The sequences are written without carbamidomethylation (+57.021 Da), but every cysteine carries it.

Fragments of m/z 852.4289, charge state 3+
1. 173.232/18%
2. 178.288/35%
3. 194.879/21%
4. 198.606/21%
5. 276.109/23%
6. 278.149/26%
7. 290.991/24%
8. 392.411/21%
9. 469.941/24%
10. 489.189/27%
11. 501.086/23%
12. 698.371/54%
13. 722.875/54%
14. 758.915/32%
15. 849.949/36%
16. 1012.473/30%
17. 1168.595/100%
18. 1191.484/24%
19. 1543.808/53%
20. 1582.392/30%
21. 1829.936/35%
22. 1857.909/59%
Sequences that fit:
1. RGCDRVIPVDIYVPGCPPTAEAL - 60%
Matched peaks: 489.19 is b4 | 698.37 is y7 | 722.88 is b12++ | 1012.47 is y10 | 1168.60 is b10 | 1543.81 is b13 | 1857.91 is b16

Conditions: The analysed material came from Caenorhabditis elegans. Sample conditions: strain: syp-4::ha(ie29); gfp::cosa-1(meIs8); genotype: HA-tagged SYP-4, GFP-tagged COSA-1; material: meiotic nuclei from germline; time: young adult (48 hours after L1); medium: peptone-enriched nematode growth medium with E. coli OP50; treatment: bait: anti-HA antibody (SYP-4::HA); extract: anti-HA immunoprecipitation, in-gel digestion. Enzymatic digestion was performed using chymotrypsin.